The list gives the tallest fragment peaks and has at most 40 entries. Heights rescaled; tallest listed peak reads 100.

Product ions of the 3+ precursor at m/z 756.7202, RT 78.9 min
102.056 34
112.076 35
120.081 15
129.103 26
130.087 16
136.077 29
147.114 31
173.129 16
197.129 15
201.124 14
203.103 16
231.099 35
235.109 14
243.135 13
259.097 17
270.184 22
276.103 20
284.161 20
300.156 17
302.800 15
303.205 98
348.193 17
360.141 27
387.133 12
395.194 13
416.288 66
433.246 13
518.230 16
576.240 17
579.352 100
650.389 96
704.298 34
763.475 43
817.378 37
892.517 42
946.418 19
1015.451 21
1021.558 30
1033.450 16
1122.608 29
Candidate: ADLEM[Oxidation]QIESLTEELAYLK[Formyl]K 0.90
Calculated monoisotopic mass: 2267.1243 Da; Intensity explained: 88%; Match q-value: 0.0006; Observed mass: 2267.139 Da; Residues the ladder does not order: A1-L3, E4-M5
Assignments:
102.056 34 immonium E
112.076 35 unknown
120.081 15 unknown
129.103 26 y1-H2O
130.087 16 y1-NH3
136.077 29 immonium Y
147.114 31 y1
173.129 16 internal SL-CO
197.129 15 unknown
201.124 14 internal SL
203.103 16 internal TE-CO
231.099 35 internal TE
235.109 14 internal AY
243.135 13 internal LE
259.097 17 unknown
270.184 22 internal LK[Formyl]
276.103 20 internal M[Oxidation]Q
284.161 20 unknown
300.156 17 b3
302.800 15 unknown
303.205 98 y2
348.193 17 internal LAY
360.141 27 internal TEE
387.133 12 unknown
395.194 13 unknown
416.288 66 y3
433.246 13 internal YLK[Formyl]
518.230 16 internal LEM[Oxidation]Q
576.240 17 b5
579.352 100 y4
650.389 96 y5
704.298 34 b6
763.475 43 y6
817.378 37 b7
892.517 42 y7
946.418 19 b8
1015.451 21 b9-H2O
1021.558 30 y8
1033.450 16 b9
1122.608 29 y9

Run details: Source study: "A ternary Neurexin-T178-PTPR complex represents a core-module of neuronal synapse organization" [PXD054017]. Species listed for the study: Mus musculus and Rattus norvegicus. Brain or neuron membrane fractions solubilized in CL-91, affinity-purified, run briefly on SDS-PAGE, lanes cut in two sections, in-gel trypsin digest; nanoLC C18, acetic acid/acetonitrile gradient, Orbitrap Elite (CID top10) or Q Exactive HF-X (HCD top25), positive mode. Proteins were cut into peptides with trypsin. The spectra were recorded with HCD fragmentation.